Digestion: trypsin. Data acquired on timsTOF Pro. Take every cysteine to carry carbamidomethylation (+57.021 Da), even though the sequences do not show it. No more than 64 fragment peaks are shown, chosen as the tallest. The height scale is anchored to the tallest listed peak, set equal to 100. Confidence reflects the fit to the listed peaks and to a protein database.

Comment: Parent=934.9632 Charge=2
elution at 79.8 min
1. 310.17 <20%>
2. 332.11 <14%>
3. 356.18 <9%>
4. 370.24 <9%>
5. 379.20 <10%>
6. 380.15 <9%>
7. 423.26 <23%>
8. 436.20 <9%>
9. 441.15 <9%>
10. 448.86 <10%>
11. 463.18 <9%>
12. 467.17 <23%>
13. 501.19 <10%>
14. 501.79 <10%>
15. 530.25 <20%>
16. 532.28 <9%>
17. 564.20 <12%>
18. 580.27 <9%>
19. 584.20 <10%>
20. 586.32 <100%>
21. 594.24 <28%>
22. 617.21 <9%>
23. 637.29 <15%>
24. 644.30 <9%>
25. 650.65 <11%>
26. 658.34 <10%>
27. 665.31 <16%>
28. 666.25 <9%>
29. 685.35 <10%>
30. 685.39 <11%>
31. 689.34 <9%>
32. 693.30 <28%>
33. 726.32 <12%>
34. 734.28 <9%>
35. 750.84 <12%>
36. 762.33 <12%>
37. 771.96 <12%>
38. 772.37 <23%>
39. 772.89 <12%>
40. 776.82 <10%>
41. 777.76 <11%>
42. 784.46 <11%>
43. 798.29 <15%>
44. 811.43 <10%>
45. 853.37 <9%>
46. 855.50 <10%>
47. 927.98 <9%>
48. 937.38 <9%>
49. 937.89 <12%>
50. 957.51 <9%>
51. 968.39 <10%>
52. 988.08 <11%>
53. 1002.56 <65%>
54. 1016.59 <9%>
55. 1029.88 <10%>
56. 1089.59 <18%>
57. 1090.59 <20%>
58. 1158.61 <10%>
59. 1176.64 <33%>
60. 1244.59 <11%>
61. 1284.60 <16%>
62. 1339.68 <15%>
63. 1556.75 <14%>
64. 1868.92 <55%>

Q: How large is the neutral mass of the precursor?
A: Neutral mass: 1867.912 Da; formula: (m/z − 1.00728) × 2.

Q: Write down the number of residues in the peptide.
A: 16 residues in total.

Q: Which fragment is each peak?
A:
- y2 +YK, 310.17
- y3 +I, 423.26
- y4 +Y, 586.32
- y5 +V, 685.39
- y6 +V, 784.46
- y7 +A, 855.50
- y8 +F, 1002.56
- y8²⁺, 501.79
- y9 +S, 1089.59
- y10 +S, 1176.64
- y11 +Y, 1339.68
- b5, 530.25
- b6 +Y, 693.30
- y10-H2O, 1158.61
- b7-H2O, 762.33
- a6, 665.31
- precursor, 1868.92
- internal DTD, 332.11
- y9 M+1, 1090.59

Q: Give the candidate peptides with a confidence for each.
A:
1. VVDTDYSSFAVVYIYK, probability 99%

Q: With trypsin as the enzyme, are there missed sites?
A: No.

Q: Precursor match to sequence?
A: The theoretical m/z is 934.9695, which gives an error of -6.7 ppm.

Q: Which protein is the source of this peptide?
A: Lipocalin 15 (LCN15, A0AAA9T3V5), residues 111 to 126.